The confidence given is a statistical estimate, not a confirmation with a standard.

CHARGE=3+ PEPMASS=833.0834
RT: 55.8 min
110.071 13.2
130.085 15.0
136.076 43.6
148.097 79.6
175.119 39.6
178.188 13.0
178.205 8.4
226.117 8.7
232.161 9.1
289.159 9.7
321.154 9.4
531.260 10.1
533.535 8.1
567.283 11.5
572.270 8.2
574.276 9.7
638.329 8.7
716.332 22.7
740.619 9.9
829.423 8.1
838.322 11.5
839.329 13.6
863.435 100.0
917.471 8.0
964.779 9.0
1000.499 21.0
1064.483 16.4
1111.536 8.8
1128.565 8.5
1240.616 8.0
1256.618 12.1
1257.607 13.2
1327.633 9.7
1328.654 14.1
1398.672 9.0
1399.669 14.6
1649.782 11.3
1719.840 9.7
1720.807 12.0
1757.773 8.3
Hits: {"(me2+4)-TQSSASLAASYAAQQHPQAAASYR": "40%"}
Neutral mass: 2496.228 Da
Peaks accounted for:
110.071 13.2 = Imm-H
130.085 15.0 = unknown
136.076 43.6 = Imm-Y
148.097 79.6 = unknown
175.119 39.6 = y1
178.188 13.0 = unknown
178.205 8.4 = unknown
226.117 8.7 = internal PQ
232.161 9.1 = unknown
289.159 9.7 = unknown
321.154 9.4 = y2-NH3
531.260 10.1 = unknown
533.535 8.1 = unknown
567.283 11.5 = y5
572.270 8.2 = unknown
574.276 9.7 = unknown
638.329 8.7 = y6
716.332 22.7 = unknown
740.619 9.9 = unknown
829.423 8.1 = unknown
838.322 11.5 = unknown
839.329 13.6 = unknown
863.435 100.0 = y8
917.471 8.0 = unknown
964.779 9.0 = unknown
1000.499 21.0 = y9
1064.483 16.4 = unknown
1111.536 8.8 = y10-NH3
1128.565 8.5 = y10
1240.616 8.0 = unknown
1256.618 12.1 = y11
1257.607 13.2 = unknown
1327.633 9.7 = y12
1328.654 14.1 = unknown
1398.672 9.0 = y13
1399.669 14.6 = y13 iso1
1649.782 11.3 = unknown
1719.840 9.7 = y16
1720.807 12.0 = unknown
1757.773 8.3 = unknown

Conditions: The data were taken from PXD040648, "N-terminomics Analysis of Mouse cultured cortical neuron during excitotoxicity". The material is from Mus musculus. The sample: strain: C57BL/6; material: primary cortical neurons (embryonic, 7 days in vitro); medium: neurobasal medium with B27; extract: N-terminal peptide enrichment (TAILS); fraction: fraction 2. The protease here was trypsin. Instrument: LTQ Orbitrap (fragmentation by HCD).